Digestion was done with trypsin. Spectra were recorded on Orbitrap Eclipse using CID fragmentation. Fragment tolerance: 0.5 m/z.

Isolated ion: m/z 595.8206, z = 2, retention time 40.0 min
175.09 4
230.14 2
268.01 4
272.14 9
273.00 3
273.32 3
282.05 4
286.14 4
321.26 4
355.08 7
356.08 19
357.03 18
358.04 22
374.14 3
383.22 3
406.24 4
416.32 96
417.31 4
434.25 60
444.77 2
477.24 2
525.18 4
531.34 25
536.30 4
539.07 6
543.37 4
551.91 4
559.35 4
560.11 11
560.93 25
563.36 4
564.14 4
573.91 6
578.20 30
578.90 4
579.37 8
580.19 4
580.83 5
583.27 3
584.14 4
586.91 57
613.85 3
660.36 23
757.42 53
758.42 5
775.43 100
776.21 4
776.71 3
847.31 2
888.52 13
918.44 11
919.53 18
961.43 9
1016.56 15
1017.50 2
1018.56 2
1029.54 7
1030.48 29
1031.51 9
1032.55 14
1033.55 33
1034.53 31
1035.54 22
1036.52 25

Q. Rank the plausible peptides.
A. [+304.2071]-EPEDIQR, secure

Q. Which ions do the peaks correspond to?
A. {"175.09": "y1", "286.14": "y2-NH3", "406.24": "a1", "416.32": "y3", "417.31": "y3 iso1", "434.25": "b1", "531.34": "y4 or b2", "586.91": "prec-H2O^2+", "660.36": "b3 or y5", "757.42": "y6", "758.42": "y6 iso1", "775.43": "b4", "888.52": "b5", "1016.56": "b6", "1017.50": "b6 iso1"}